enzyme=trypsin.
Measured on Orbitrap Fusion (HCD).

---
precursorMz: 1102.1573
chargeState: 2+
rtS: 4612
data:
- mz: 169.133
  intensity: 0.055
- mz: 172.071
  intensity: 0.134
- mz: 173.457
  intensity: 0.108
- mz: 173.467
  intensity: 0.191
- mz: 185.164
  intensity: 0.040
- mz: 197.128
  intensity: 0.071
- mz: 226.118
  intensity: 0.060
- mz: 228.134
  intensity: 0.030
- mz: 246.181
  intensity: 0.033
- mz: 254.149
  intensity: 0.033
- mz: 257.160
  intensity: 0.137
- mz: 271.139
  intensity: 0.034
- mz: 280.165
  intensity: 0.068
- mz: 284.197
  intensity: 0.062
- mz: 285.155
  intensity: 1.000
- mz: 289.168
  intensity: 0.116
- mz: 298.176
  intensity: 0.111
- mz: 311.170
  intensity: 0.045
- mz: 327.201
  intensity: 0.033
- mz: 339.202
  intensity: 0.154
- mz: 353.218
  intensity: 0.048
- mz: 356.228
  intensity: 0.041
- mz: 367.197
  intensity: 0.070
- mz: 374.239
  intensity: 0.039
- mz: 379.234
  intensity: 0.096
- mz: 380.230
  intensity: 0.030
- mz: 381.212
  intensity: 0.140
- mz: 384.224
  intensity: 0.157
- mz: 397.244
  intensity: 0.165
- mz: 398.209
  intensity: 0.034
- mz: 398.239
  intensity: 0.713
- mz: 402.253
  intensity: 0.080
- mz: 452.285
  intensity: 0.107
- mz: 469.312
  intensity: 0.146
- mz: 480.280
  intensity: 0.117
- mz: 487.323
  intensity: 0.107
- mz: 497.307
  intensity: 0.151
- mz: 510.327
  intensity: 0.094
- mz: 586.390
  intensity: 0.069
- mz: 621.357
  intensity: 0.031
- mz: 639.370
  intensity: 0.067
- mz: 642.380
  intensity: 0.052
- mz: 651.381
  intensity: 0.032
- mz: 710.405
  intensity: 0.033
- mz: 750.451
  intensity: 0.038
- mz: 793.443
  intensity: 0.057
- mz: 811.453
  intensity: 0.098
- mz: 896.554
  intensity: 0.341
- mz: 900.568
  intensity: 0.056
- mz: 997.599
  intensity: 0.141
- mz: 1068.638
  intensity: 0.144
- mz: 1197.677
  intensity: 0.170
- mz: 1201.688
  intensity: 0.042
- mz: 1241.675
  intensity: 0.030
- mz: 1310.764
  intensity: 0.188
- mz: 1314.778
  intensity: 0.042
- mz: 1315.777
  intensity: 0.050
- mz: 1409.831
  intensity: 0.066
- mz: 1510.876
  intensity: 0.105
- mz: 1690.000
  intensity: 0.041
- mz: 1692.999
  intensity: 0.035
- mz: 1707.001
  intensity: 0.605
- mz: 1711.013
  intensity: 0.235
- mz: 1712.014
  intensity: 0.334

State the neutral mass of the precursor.
2202.300 Da, which is the difference m/z − 1.00728 multiplied by 2.

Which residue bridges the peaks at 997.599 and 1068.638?
A residue mass of 71.037, that of alanine (A), matches the observed gap of 71.039.

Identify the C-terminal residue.
Lysine, written K.

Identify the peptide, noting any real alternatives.
NGILVPVTVIEATPNVVLQVK (firm, 99%)

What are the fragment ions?
y2 246.181
y3 374.239
y4 487.323
y5 586.390
y8 896.554
y9 997.599
y10 1068.638
y11 1197.677
y12 1310.764
y13 1409.831
y14 1510.876
y16 1707.001
b2 172.071
b3 285.155
b4 398.239
b5 497.307
y3-H2O 356.228
y4-H2O 469.312
b4-H2O 380.230
b4-NH3 381.212
b5-NH3 480.280
a3 257.160
int. VP-CO 169.133
int. VP 197.128
int. QV 228.134
int. PVT-H2O 280.165
int. GIL 284.197
int. PVT 298.176
int. PNV 311.170
int. VPVT 397.244
int. PVTVI 510.327
int. PVTVIE 639.370
int. PNVVLQ 651.381

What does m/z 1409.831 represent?
m/z: 1409.831 | Ion: y13 | Description: the last 13 residues (VIEATPNVVLQVK), charge 1+

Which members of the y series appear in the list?
y2, y3, y4, y5, y8, y9, y10, y11, y12, y13, y14 and y16.